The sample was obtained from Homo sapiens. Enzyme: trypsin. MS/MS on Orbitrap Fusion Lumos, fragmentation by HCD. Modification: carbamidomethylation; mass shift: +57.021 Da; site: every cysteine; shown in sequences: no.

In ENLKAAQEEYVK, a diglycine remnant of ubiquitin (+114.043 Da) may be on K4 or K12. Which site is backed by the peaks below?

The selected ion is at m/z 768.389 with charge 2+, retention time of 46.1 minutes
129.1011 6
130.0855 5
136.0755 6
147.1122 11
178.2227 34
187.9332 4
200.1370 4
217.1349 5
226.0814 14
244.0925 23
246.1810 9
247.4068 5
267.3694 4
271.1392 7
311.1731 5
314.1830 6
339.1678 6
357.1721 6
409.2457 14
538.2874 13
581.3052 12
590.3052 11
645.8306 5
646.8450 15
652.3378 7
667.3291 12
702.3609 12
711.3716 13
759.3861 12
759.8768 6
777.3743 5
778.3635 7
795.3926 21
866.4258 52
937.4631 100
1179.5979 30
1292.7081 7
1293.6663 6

Looking at y3 at 409.2457, y6 at 795.3926 and y8 at 937.4631, the match is with K4, not with K12. ENLK(gg)AAQEEYVK, with K4 as the site.

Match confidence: 0.99
Fragment matches:
129.10  y1-H2O
130.09  y1-NH3
136.08  imm Y
147.11  y1
226.08  b2-H2O
244.09  b2
246.18  y2
271.14  internal AAQ
314.18  internal K(gg)A
339.17  b3-H2O
357.17  b3
409.25  y3
538.29  y4
581.31  b4-H2O
590.31  y9^2
646.85  y10^2
652.34  b5-H2O
667.33  y5
759.39  prec-H2O^2
759.88  prec-NH3^2
777.37  y6-H2O
778.36  y6-NH3
795.39  y6
866.43  y7
937.46  y8
1179.60  y9